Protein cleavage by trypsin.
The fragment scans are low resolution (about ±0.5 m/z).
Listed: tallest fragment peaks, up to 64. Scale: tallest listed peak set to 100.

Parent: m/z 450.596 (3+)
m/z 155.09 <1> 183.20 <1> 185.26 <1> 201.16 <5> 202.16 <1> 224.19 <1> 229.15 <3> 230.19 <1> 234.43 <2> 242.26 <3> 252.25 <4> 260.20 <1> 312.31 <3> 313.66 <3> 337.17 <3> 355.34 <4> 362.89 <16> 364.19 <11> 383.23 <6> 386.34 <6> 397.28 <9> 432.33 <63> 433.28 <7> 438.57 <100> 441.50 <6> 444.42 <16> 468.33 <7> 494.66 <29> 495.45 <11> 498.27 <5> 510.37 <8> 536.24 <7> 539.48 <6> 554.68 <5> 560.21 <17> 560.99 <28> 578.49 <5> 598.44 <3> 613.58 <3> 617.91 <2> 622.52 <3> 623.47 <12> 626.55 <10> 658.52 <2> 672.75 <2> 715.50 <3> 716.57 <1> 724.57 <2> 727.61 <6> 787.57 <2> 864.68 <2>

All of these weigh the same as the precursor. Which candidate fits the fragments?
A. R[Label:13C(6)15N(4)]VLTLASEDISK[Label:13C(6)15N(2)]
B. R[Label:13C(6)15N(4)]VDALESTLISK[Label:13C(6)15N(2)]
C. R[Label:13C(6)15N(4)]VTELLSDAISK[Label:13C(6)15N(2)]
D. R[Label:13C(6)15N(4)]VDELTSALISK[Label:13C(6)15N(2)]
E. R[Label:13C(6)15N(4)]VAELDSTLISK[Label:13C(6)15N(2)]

Select D (R[Label:13C(6)15N(4)]VDELTSALISK[Label:13C(6)15N(2)]). Per candidate, the matched b and y ions number 6 for A, 9 for B, 6 for C, 19 for D and 11 for E.

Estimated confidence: very strong, 99%
Explained peaks:
m/z 242.26: y2
m/z 312.31: b5^2+
m/z 355.34: y3
m/z 362.89: b6^2+
m/z 364.19: y7^2+ or b3-NH3
m/z 397.28: b7-H2O^2+
m/z 468.33: y4
m/z 510.37: b4
m/z 539.48: y5
m/z 598.44: b11^2+
m/z 623.47: b5
m/z 626.55: y6
m/z 724.57: b6
m/z 727.61: y7